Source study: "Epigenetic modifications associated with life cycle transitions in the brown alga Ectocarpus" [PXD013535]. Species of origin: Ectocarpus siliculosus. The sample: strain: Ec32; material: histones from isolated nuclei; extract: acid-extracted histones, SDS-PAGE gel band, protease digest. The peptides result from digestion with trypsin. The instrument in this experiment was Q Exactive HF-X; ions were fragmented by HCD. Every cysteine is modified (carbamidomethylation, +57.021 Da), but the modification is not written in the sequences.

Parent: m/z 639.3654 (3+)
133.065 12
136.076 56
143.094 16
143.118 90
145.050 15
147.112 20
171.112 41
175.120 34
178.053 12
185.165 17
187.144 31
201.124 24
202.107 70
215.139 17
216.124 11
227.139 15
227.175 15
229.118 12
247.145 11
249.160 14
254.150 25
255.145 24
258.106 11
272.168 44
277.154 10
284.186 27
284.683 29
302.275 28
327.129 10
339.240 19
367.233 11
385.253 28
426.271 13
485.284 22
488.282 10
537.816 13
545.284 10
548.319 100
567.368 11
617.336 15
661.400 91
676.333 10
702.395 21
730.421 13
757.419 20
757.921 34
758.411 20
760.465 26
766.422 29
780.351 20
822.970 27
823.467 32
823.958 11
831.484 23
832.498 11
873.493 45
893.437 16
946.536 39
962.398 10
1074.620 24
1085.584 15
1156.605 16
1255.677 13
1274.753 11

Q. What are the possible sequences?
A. GLTLQESIKDAVLYLPR
How sure: 99%

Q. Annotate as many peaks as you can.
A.
y1: 175.120
y2: 272.168
y3: 385.253
y4: 548.319
y5: 661.400
y6: 760.465
y8: 946.536
y9: 1074.620
y9 2+: 537.816
y11: 1274.753
y12 2+: 702.395
y15 2+: 873.493
b2: 171.112
b10: 1085.584
b11: 1156.605
b12: 1255.677
b14 2+: 766.422
b15 2+: 822.970
y2-NH3: 255.145
b3-H2O: 254.150
b4-H2O: 367.233
b14-H2O 2+: 757.419
b14-NH3 2+: 757.921
a2: 143.118
int(LT-CO): 187.144
int(SI): 201.124
int(LT): 215.139
int(LY-CO): 249.160
int(QE): 258.106
int(LY): 277.154
imm Y: 136.076
b15 2+ iso1: 823.467

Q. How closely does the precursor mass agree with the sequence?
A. The error is -1.8 ppm relative to the theoretical m/z of 639.3666.

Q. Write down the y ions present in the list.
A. y1, y2, y3, y4, y5, y6, y8, y9, y11, y12 and y15.